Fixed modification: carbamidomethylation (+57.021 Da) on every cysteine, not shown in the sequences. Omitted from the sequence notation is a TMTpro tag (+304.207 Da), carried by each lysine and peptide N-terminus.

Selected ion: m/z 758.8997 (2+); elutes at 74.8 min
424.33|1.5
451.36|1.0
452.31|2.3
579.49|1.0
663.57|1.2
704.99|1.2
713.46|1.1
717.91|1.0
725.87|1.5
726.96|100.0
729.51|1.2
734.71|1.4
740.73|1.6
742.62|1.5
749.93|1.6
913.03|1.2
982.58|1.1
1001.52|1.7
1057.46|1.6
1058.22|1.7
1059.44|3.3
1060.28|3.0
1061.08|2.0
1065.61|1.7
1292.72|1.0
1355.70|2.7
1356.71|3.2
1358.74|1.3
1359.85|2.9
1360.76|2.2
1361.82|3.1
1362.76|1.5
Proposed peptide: FGM(+15.99)AAALAGTMR (0.75) / something unlisted (0.25)
Neutral mass: 1515.785 Da
What each peak is:
b1 452.31
b4 726.96

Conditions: The sample originates from Homo sapiens. Sample conditions: strain: HEK293T; material: cell lysate, soluble fraction after heating; treatment: thermal gradient 42-62 °C (PISA); fraction: 3. The proteins had been digested by trypsin. For these measurements the instrument was Orbitrap Eclipse and fragmentation was done by CID. Fragments were measured at unit resolution, so match them within 0.5 m/z.